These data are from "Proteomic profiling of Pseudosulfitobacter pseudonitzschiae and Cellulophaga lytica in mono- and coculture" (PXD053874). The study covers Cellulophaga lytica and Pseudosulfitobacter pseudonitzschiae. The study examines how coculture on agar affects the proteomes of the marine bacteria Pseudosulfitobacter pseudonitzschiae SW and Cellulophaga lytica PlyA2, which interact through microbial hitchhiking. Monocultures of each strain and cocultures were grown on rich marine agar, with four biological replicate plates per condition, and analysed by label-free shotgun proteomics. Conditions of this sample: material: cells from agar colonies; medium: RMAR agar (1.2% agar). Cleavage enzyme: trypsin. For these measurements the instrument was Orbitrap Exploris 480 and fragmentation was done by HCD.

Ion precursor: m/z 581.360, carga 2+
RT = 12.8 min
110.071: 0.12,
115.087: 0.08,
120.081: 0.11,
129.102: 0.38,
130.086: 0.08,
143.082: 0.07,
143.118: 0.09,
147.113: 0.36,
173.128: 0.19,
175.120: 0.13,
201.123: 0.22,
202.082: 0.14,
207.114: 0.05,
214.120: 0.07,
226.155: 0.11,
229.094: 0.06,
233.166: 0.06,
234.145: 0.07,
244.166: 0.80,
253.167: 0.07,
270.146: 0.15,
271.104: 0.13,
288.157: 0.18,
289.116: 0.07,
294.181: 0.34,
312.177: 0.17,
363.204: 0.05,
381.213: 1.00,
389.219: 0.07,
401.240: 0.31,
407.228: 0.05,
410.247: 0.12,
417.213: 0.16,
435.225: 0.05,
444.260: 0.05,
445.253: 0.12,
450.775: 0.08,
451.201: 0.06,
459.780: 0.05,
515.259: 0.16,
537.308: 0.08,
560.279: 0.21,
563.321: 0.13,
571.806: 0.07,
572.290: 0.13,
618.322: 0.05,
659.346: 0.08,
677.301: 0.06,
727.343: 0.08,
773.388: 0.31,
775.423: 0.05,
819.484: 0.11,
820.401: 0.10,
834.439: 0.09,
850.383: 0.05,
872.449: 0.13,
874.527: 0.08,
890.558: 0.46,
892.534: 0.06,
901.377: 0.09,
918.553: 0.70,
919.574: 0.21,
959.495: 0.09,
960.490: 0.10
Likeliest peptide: LRPHTLTVPK
ID confidence: medium
Labelled peaks: 147.11 (y1), 244.17 (y2), 892.53 (y8), 819.48 (b7), 410.25 (b7++), 918.55 (b8), 459.78 (b8++), 129.10 (y1-H2O), 130.09 (y1-NH3), 226.16 (y2-H2O), 253.17 (b2-NH3), 401.24 (b7-H2O++), 450.78 (b8-H2O++), 890.56 (a8), 110.07 (imm(H))